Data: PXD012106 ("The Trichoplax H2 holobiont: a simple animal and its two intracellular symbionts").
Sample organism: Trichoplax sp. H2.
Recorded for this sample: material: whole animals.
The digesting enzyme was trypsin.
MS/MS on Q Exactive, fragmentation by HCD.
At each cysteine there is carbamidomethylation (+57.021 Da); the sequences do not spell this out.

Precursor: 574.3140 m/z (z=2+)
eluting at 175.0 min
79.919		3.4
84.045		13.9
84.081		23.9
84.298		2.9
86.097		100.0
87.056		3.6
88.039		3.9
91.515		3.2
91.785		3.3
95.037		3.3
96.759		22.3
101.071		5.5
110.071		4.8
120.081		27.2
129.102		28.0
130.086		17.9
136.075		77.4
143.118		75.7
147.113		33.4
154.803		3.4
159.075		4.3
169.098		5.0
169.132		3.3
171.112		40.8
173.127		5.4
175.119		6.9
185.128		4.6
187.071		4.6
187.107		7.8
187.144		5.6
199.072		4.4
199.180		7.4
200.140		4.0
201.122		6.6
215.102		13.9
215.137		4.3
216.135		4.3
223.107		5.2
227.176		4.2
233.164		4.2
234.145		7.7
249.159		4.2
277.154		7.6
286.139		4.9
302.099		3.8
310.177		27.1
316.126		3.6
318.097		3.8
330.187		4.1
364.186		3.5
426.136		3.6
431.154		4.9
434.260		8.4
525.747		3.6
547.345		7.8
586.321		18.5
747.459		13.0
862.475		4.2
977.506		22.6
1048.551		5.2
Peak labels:
84.081: imm K-NH3
86.097: imm L/I
88.039: imm D
129.102: y1-H2O
130.086: y1-NH3
143.118: a2
147.113: y1
159.075: int. AD-CO
171.112: b2
173.127: int. SI-CO
187.071: int. AD
199.180: int. IL-CO
201.122: int. SI
216.135: y2-H2O
227.176: int. IL
234.145: y2
286.139: b3
302.099: int. ADD
434.260: y4
547.345: y5
747.459: y7
977.506: y9
1048.551: y10
Suggested sequence: VADDSILSLSK
Confidence in the match: confident, 99%
Chemical formula: C49H86N12O19 | Calculated monoisotopic mass: 1146.6132 Da | Precursor error: +0.2 ppm | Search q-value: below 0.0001 | Residues the ladder does not order: S5-I6, S8-L9